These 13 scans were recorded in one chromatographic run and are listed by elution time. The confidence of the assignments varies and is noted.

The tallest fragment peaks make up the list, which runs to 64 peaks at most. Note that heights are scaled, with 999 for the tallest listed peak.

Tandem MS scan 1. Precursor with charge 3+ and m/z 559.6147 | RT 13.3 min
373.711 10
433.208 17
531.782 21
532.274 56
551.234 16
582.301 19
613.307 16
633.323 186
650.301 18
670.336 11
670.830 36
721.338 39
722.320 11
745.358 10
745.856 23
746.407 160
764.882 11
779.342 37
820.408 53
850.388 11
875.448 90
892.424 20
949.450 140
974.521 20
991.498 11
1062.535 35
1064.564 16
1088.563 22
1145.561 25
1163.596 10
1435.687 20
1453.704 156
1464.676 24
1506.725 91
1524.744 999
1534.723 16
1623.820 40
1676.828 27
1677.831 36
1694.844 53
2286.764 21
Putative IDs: none found
Measured neutral mass: 1675.822 Da

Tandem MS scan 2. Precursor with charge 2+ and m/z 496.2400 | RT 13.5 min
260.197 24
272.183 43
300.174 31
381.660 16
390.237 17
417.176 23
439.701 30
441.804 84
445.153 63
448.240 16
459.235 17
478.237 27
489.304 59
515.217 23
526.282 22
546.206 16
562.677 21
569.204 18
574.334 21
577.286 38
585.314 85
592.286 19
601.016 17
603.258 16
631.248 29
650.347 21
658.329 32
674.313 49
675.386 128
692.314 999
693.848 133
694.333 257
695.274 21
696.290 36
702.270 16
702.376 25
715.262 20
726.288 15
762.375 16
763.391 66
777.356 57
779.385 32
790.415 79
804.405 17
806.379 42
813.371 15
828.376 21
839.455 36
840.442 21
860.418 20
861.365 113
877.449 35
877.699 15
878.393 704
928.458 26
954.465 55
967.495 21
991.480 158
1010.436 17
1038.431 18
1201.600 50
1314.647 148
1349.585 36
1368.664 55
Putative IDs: {"LWN[Deamidated]EEATK": 0.95}
Measured neutral mass: 990.465 Da
Assigned peaks:
260.197 24 ?
272.183 43 ?
300.174 31 b2
381.660 16 ?
390.237 17 ?
417.176 23 ?
439.701 30 y7 2+
441.804 84 ?
445.153 63 ?
448.240 16 y4
459.235 17 ?
478.237 27 ?
489.304 59 ?
515.217 23 ?
526.282 22 ?
546.206 16 ?
562.677 21 ?
569.204 18 ?
574.334 21 ?
577.286 38 y5
585.314 85 ?
592.286 19 ?
601.016 17 ?
603.258 16 ?
631.248 29 ?
650.347 21 ?
658.329 32 ?
674.313 49 ?
675.386 128 ?
692.314 999 y6
693.848 133 ?
694.333 257 ?
695.274 21 ?
696.290 36 ?
702.270 16 ?
702.376 25 ?
715.262 20 ?
726.288 15 ?
762.375 16 ?
763.391 66 ?
777.356 57 ?
779.385 32 ?
790.415 79 ?
804.405 17 ?
806.379 42 ?
813.371 15 ?
828.376 21 ?
839.455 36 ?
840.442 21 ?
860.418 20 ?
861.365 113 y7-NH3
877.449 35 ?
877.699 15 ?
878.393 704 y7
928.458 26 ?
954.465 55 ?
967.495 21 ?
991.480 158 prec
1010.436 17 ?
1038.431 18 ?
1201.600 50 ?
1314.647 148 ?
1349.585 36 ?
1368.664 55 ?

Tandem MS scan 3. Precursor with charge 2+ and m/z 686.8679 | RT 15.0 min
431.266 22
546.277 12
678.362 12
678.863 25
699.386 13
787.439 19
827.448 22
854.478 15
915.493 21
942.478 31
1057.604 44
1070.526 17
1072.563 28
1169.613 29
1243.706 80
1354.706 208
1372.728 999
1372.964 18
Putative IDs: {"EWK[Methyl]QLQDAGVGK": 0.40, "another sequence or form": 0.60}
Measured neutral mass: 1371.721 Da
Assigned peaks:
431.266 22 y5
546.277 12 ?
678.362 12 prec-NH3 2+
678.863 25 ?
699.386 13 b5
787.439 19 y8
827.448 22 b6
854.478 15 ?
915.493 21 y9
942.478 31 b7
1057.604 44 y10
1070.526 17 b9
1072.563 28 ?
1169.613 29 b10
1243.706 80 y11
1354.706 208 ?
1372.728 999 prec
1372.964 18 ?

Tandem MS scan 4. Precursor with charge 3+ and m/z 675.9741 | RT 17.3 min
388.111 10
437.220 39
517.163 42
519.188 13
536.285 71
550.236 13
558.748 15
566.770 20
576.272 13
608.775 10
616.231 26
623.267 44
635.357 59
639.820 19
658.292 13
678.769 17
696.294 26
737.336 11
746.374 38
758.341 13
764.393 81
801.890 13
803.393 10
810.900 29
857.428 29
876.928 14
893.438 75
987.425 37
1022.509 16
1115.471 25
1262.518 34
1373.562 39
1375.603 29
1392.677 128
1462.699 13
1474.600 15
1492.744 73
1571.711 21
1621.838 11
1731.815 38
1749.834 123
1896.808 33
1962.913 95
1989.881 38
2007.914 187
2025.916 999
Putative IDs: {"EM[Oxidation]EEVNKQ[Deamidated]QEEVVFDR": 0.60, "EM[Oxidation]EEVNKQQ[Deamidated]EEVVFDR": 0.35}
Positional isomers that this scan does not fully resolve.
Measured neutral mass: 2024.900 Da
Assigned peaks (best match):
388.111 10 b3-H2O
437.220 39 y3
517.163 42 b4-H2O
519.188 13 ?
536.285 71 y4
550.236 13 ?
558.748 15 ?
566.770 20 y9-H2O 2+
576.272 13 ?
608.775 10 ?
616.231 26 b5-H2O
623.267 44 ?
635.357 59 y5
639.820 19 y10 2+
658.292 13 ?
678.769 17 ?
696.294 26 b11 2+
737.336 11 ?
746.374 38 y12 2+
758.341 13 ?
764.393 81 y6
801.890 13 y13-H2O 2+
803.393 10 ?
810.900 29 y13 2+
857.428 29 ?
876.928 14 ?
893.438 75 y7
987.425 37 b8-H2O
1022.509 16 ?
1115.471 25 b9-H2O
1262.518 34 b10
1373.562 39 b11-H2O
1375.603 29 ?
1392.677 128 y11
1462.699 13 ?
1474.600 15 ?
1492.744 73 ?
1571.711 21 b13-H2O
1621.838 11 ?
1731.815 38 y14-H2O
1749.834 123 y14
1896.808 33 ?
1962.913 95 ?
1989.881 38 ?
2007.914 187 ?
2025.916 999 prec

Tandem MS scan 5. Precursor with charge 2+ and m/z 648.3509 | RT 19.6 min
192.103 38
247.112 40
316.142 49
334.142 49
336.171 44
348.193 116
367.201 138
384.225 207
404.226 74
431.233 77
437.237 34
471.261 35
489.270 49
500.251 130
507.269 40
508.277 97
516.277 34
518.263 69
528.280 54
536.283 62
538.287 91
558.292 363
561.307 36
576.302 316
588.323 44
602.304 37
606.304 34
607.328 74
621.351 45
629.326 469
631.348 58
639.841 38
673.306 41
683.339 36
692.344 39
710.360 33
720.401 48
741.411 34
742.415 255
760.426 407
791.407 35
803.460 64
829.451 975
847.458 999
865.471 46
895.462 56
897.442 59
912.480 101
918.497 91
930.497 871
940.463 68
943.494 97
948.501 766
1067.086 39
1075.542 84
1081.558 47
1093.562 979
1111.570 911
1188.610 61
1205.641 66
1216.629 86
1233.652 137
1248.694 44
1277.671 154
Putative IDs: {"AIYTSLASSSS[Dehydrated]VK": 0.35, "AIYTSLASSS[Dehydrated]SVK": 0.35, "AIYTSLASS[Dehydrated]SSVK": 0.10, "another sequence or form": 0.20}
Positional isomers that this scan does not fully resolve.
Measured neutral mass: 1294.687 Da
Assigned peaks (best match):
192.103 38 ?
247.112 40 ?
316.142 49 ?
334.142 49 ?
336.171 44 ?
348.193 116 b3
367.201 138 ?
384.225 207 y4-H2O
404.226 74 ?
431.233 77 b4-H2O
437.237 34 ?
471.261 35 y5-H2O
489.270 49 y5
500.251 130 ?
507.269 40 ?
508.277 97 ?
516.277 34 ?
518.263 69 b5-H2O
528.280 54 ?
536.283 62 ?
538.287 91 ?
558.292 363 y6-H2O
561.307 36 ?
576.302 316 y6
588.323 44 ?
602.304 37 ?
606.304 34 ?
607.328 74 ?
621.351 45 ?
629.326 469 y7-H2O
631.348 58 b6-H2O
639.841 38 prec-NH3 2+
673.306 41 ?
683.339 36 ?
692.344 39 ?
710.360 33 ?
720.401 48 b7
741.411 34 ?
742.415 255 y8-H2O
760.426 407 y8
791.407 35 ?
803.460 64 ?
829.451 975 y9-H2O
847.458 999 y9
865.471 46 ?
895.462 56 ?
897.442 59 ?
912.480 101 ?
918.497 91 ?
930.497 871 y10-H2O
940.463 68 ?
943.494 97 ?
948.501 766 y10
1067.086 39 ?
1075.542 84 ?
1081.558 47 ?
1093.562 979 y11-H2O
1111.570 911 y11
1188.610 61 ?
1205.641 66 ?
1216.629 86 ?
1233.652 137 ?
1248.694 44 ?
1277.671 154 ?

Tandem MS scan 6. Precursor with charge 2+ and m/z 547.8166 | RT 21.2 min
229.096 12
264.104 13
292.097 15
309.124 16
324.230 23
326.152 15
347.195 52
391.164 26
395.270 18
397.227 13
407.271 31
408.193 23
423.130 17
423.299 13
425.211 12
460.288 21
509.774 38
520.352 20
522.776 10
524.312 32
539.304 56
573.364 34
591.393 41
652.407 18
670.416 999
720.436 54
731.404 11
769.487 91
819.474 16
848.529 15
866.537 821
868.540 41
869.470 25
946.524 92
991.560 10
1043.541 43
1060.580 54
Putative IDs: {"NNPVPLIAEK": 0.99}
Measured neutral mass: 1093.619 Da
Assigned peaks:
229.096 12 b2
264.104 13 ?
292.097 15 ?
309.124 16 b3-NH3
324.230 23 internal-PLI
326.152 15 b3
347.195 52 y3
391.164 26 ?
395.270 18 internal-PLIA
397.227 13 ?
407.271 31 internal-PVPL
408.193 23 b4-NH3
423.130 17 ?
423.299 13 internal-VPLI
425.211 12 b4
460.288 21 y4
509.774 38 ?
520.352 20 internal-PVPLI
522.776 10 ?
524.312 32 internal-PLIAE
539.304 56 prec-NH3 2+
573.364 34 y5
591.393 41 internal-PVPLIA
652.407 18 y6-H2O
670.416 999 y6
720.436 54 ?
731.404 11 b7-NH3
769.487 91 y7
819.474 16 b8
848.529 15 y8-H2O
866.537 821 y8
868.540 41 ?
869.470 25 ?
946.524 92 ?
991.560 10 ?
1043.541 43 ?
1060.580 54 ?

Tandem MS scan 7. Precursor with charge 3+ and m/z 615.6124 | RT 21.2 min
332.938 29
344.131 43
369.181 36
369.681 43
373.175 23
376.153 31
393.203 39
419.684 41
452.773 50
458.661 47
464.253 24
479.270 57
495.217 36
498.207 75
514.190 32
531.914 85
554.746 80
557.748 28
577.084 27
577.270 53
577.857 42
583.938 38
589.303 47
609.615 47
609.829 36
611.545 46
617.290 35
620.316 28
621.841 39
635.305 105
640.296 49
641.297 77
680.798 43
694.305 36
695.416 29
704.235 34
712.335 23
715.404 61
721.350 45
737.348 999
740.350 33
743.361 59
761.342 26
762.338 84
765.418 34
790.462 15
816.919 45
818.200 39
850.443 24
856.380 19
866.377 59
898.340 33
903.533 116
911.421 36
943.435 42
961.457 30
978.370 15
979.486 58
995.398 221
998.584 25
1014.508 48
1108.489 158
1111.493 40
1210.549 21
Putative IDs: {"KYPDMGC[Propionamide]ELPDYQSK": 0.40, "another sequence or form": 0.60}
Measured neutral mass: 1843.815 Da
Assigned peaks:
332.938 29 ?
344.131 43 internal-PDM
369.181 36 y6 2+
369.681 43 ?
373.175 23 ?
376.153 31 internal-YPD
393.203 39 ?
419.684 41 ?
452.773 50 ?
458.661 47 ?
464.253 24 ?
479.270 57 ?
495.217 36 ?
498.207 75 b8 2+
514.190 32 ?
531.914 85 ?
554.746 80 b9 2+
557.748 28 ?
577.084 27 ?
577.270 53 y9 2+
577.857 42 ?
583.938 38 ?
589.303 47 ?
609.615 47 prec-H2O 3+
609.829 36 ?
611.545 46 ?
617.290 35 b5-H2O
620.316 28 ?
621.841 39 ?
635.305 105 ?
640.296 49 y5
641.297 77 ?
680.798 43 ?
694.305 36 ?
695.416 29 ?
704.235 34 ?
712.335 23 ?
715.404 61 ?
721.350 45 ?
737.348 999 y6
740.350 33 ?
743.361 59 ?
761.342 26 ?
762.338 84 ?
765.418 34 ?
790.462 15 ?
816.919 45 ?
818.200 39 ?
850.443 24 y7
856.380 19 ?
866.377 59 b7
898.340 33 ?
903.533 116 ?
911.421 36 ?
943.435 42 ?
961.457 30 y8-H2O
978.370 15 b8-NH3
979.486 58 y8
995.398 221 b8
998.584 25 ?
1014.508 48 ?
1108.489 158 b9
1111.493 40 ?
1210.549 21 y10

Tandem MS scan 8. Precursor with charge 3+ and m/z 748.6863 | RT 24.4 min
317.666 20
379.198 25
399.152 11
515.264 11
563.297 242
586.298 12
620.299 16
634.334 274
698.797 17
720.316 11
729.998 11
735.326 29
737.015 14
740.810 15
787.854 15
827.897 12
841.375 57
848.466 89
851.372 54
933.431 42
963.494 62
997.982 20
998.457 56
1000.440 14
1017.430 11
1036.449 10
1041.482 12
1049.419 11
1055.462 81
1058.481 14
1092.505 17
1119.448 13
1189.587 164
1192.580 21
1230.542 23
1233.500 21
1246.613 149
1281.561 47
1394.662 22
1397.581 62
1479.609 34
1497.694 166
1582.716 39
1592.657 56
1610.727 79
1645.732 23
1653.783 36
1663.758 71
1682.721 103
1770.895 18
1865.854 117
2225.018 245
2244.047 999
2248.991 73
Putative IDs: {"SYKPGSC[Carbamidomethyl]AFGPQ[Deamidated]DTLAPYQR": 0.90}
Measured neutral mass: 2243.037 Da
Assigned peaks:
317.666 20 y5 2+
379.198 25 b3
399.152 11 internal-GPQ[Deamidated]D
515.264 11 b5-H2O
563.297 242 y4
586.298 12 y10-H2O 2+
620.299 16 b6
634.334 274 y5
698.797 17 b13 2+
720.316 11 ?
729.998 11 ?
735.326 29 ?
737.015 14 ?
740.810 15 b14-NH3 2+
787.854 15 ?
827.897 12 ?
841.375 57 b16 2+
848.466 89 y7
851.372 54 b8
933.431 42 y17 2+
963.494 62 y8
997.982 20 ?
998.457 56 b9
1000.440 14 ?
1017.430 11 ?
1036.449 10 ?
1041.482 12 ?
1049.419 11 ?
1055.462 81 b10
1058.481 14 ?
1092.505 17 ?
1119.448 13 ?
1189.587 164 y10
1192.580 21 ?
1230.542 23 ?
1233.500 21 ?
1246.613 149 y11
1281.561 47 b12
1394.662 22 ?
1397.581 62 ?
1479.609 34 b14-H2O
1497.694 166 ?
1582.716 39 a15
1592.657 56 ?
1610.727 79 b15
1645.732 23 ?
1653.783 36 ?
1663.758 71 b16-H2O
1682.721 103 ?
1770.895 18 ?
1865.854 117 y17
2225.018 245 ?
2244.047 999 prec
2248.991 73 ?

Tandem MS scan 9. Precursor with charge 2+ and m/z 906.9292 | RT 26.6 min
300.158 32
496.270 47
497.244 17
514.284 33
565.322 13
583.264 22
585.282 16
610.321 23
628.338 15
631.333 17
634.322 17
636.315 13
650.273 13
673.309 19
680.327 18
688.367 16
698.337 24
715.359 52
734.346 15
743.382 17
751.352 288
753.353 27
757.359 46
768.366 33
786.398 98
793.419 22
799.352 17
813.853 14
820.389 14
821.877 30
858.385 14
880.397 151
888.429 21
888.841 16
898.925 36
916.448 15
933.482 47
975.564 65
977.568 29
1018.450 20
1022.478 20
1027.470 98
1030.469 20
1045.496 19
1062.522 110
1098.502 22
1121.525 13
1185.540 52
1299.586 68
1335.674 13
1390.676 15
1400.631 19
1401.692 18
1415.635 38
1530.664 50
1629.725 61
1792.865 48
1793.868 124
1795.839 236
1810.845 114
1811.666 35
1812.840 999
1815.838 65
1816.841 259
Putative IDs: {"VAEITNSAFEPASM[Oxidation]MAK": 0.50, "VAEITNSAFEPASMM[Oxidation]AK": 0.50}
Positional isomers that this scan does not fully resolve.
Measured neutral mass: 1811.844 Da
Assigned peaks (best match):
300.158 32 b3
496.270 47 ?
497.244 17 ?
514.284 33 b5
565.322 13 ?
583.264 22 y5
585.282 16 ?
610.321 23 b6-H2O
628.338 15 b6
631.333 17 ?
634.322 17 ?
636.315 13 ?
650.273 13 ?
673.309 19 ?
680.327 18 ?
688.367 16 ?
698.337 24 b7-NH3
715.359 52 b7
734.346 15 ?
743.382 17 ?
751.352 288 y7
753.353 27 ?
757.359 46 y14 2+
768.366 33 ?
786.398 98 b8
793.419 22 ?
799.352 17 ?
813.853 14 ?
820.389 14 ?
821.877 30 y15 2+
858.385 14 ?
880.397 151 y8
888.429 21 ?
888.841 16 ?
898.925 36 ?
916.448 15 b9-NH3
933.482 47 b9
975.564 65 ?
977.568 29 ?
1018.450 20 ?
1022.478 20 ?
1027.470 98 y9
1030.469 20 ?
1045.496 19 b10-NH3
1062.522 110 b10
1098.502 22 y10
1121.525 13 ?
1185.540 52 y11
1299.586 68 y12
1335.674 13 ?
1390.676 15 ?
1400.631 19 y13
1401.692 18 ?
1415.635 38 ?
1530.664 50 ?
1629.725 61 ?
1792.865 48 ?
1793.868 124 ?
1795.839 236 ?
1810.845 114 ?
1811.666 35 ?
1812.840 999 ?
1815.838 65 ?
1816.841 259 ?

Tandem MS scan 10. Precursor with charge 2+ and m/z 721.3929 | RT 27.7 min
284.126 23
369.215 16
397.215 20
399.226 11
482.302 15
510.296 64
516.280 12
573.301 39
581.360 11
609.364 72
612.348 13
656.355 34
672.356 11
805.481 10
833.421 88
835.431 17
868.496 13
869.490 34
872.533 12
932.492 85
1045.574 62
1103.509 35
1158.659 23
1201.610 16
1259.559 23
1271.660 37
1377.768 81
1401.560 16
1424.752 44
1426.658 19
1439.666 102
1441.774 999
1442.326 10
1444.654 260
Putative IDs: {"PGELLVIM[Oxidation]GPSGAGK": 0.90}
Measured neutral mass: 1440.771 Da
Assigned peaks:
284.126 23 b3
369.215 16 a4
397.215 20 b4
399.226 11 ?
482.302 15 a5
510.296 64 b5
516.280 12 y6
573.301 39 y7
581.360 11 ?
609.364 72 b6
612.348 13 ?
656.355 34 ?
672.356 11 ?
805.481 10 b8-CH4SO
833.421 88 y9
835.431 17 ?
868.496 13 y10-CH4SO
869.490 34 b8
872.533 12 ?
932.492 85 y10
1045.574 62 y11
1103.509 35 ?
1158.659 23 y12
1201.610 16 ?
1259.559 23 ?
1271.660 37 ?
1377.768 81 ?
1401.560 16 ?
1424.752 44 ?
1426.658 19 ?
1439.666 102 ?
1441.774 999 prec
1442.326 10 ?
1444.654 260 ?

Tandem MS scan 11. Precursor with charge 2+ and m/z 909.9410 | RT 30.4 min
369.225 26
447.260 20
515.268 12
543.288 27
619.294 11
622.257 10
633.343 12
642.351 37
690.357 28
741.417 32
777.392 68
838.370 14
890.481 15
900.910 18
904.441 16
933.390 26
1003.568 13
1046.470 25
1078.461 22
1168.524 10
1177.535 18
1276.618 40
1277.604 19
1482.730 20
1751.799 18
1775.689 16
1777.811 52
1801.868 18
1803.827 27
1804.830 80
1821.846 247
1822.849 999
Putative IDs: unknown
Measured neutral mass: 1817.867 Da

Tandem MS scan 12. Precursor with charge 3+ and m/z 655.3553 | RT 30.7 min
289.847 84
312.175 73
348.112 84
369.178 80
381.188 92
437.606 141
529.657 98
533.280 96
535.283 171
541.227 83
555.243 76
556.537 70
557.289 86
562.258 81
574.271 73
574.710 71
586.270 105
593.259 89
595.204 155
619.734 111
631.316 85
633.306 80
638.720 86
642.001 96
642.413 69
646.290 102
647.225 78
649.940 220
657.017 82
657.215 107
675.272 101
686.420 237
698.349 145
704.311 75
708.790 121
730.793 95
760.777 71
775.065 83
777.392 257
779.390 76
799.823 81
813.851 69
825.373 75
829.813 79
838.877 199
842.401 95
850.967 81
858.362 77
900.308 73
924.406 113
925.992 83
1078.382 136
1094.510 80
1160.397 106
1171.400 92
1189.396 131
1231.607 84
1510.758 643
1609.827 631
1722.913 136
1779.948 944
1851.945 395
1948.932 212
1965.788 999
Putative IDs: {"LAGLVDQ[Deamidated]TDNHIPTLTVR": 0.25, "LAGLVDQTDN[Deamidated]HIPTLTVR": 0.20, "another sequence or form": 0.55}
Positional isomers that this scan does not fully resolve.
Measured neutral mass: 1963.044 Da
Assigned peaks (best match):
289.847 84 ?
312.175 73 ?
348.112 84 ?
369.178 80 ?
381.188 92 ?
437.606 141 ?
529.657 98 ?
533.280 96 ?
535.283 171 ?
541.227 83 ?
555.243 76 ?
556.537 70 ?
557.289 86 ?
562.258 81 ?
574.271 73 b11-H2O 2+
574.710 71 ?
586.270 105 ?
593.259 89 ?
595.204 155 ?
619.734 111 ?
631.316 85 b12-NH3 2+
633.306 80 ?
638.720 86 ?
642.001 96 ?
642.413 69 ?
646.290 102 ?
647.225 78 ?
649.940 220 ?
657.017 82 ?
657.215 107 ?
675.272 101 ?
686.420 237 y6
698.349 145 ?
704.311 75 ?
708.790 121 ?
730.793 95 ?
760.777 71 ?
775.065 83 ?
777.392 257 ?
779.390 76 ?
799.823 81 ?
813.851 69 ?
825.373 75 ?
829.813 79 ?
838.877 199 ?
842.401 95 ?
850.967 81 ?
858.362 77 ?
900.308 73 ?
924.406 113 ?
925.992 83 y17 2+
1078.382 136 ?
1094.510 80 ?
1160.397 106 ?
1171.400 92 ?
1189.396 131 ?
1231.607 84 ?
1510.758 643 y13
1609.827 631 y14
1722.913 136 y15
1779.948 944 y16
1851.945 395 ?
1948.932 212 ?
1965.788 999 ?

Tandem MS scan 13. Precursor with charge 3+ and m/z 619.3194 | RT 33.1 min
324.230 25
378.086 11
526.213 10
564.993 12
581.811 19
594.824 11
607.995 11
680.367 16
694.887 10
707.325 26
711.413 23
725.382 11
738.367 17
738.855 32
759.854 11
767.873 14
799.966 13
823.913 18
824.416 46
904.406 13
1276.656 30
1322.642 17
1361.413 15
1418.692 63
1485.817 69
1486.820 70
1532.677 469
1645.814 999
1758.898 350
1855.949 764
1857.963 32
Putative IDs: {"PLLGGPWTLVDC[Carbamidomethyl]DTRR": 0.45, "another sequence or form": 0.55}
Measured neutral mass: 1854.936 Da
Assigned peaks:
324.230 25 b3
378.086 11 ?
526.213 10 ?
564.993 12 ?
581.811 19 ?
594.824 11 ?
607.995 11 ?
680.367 16 ?
694.887 10 ?
707.325 26 y5
711.413 23 ?
725.382 11 ?
738.367 17 y12 2+
738.855 32 ?
759.854 11 ?
767.873 14 ?
799.966 13 ?
823.913 18 ?
824.416 46 ?
904.406 13 y7-NH3
1276.656 30 ?
1322.642 17 ?
1361.413 15 ?
1418.692 63 y11
1485.817 69 ?
1486.820 70 ?
1532.677 469 ?
1645.814 999 y14
1758.898 350 y15
1855.949 764 prec
1857.963 32 ?

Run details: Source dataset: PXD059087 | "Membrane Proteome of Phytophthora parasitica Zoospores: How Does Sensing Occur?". Species sampled: Phytophthora nicotianae. The sample: material: zoospore flagella membrane fraction; time: zoospore stage; medium: V8 liquid medium, then 2% water agar for 7 days, zoospores released in water; extract: membrane-enriched (Mem-PER), SDS-PAGE gel band in-gel tryptic digest. Digestion was done with trypsin. Spectrometer: timsTOF Pro.